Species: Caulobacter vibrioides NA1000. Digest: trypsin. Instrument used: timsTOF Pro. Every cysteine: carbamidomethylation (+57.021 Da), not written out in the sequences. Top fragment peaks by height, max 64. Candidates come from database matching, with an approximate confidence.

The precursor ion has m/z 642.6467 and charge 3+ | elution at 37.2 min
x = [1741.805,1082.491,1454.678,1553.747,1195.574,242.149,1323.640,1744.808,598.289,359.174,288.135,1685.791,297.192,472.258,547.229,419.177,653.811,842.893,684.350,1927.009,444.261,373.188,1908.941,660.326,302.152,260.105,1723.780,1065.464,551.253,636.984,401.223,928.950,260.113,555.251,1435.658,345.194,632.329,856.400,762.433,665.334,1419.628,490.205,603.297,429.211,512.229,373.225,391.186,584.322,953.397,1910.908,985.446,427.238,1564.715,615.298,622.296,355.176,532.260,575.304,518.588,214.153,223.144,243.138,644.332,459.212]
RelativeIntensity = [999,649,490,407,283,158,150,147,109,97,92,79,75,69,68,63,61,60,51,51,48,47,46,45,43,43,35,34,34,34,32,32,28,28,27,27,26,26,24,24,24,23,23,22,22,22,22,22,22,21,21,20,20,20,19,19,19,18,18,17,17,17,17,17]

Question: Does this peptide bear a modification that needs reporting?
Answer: None.

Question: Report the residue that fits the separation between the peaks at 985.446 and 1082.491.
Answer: The spacing comes out at 97.045. That corresponds to proline (P), residue mass 97.053.

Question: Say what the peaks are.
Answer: 684.350 -> y5, 856.400 -> y7, 985.446 -> y8, 1082.491 -> y9, 1195.574 -> y10, 598.289 -> y10^2, 1323.640 -> y11, 1454.678 -> y12, 1553.747 -> y13, 842.893 -> y14^2, 1741.805 -> y15, 242.149 -> b3, 373.188 -> b4, 472.258 -> b5, 603.297 -> b6, 391.186 -> y6-H2O^2, 1065.464 -> y9-NH3, 653.811 -> y11-NH3^2, 1723.780 -> y15-H2O, 355.176 -> b4-H2O, 214.153 -> a3, 345.194 -> a4, 444.261 -> a5, 575.304 -> a6, 260.105 -> internal MQ, 288.135 -> internal GMV, 302.152 -> internal LGM, 359.174 -> internal VMQ, 401.223 -> internal LGMV, 419.177 -> internal GMVM, 555.251 -> internal PEGDR

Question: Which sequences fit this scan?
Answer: ALGMVMQLPEGDRYSMK, 99%

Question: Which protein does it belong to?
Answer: ATP-dependent zinc metalloprotease FtsH (ftsH, B8H444), residues 441 to 457.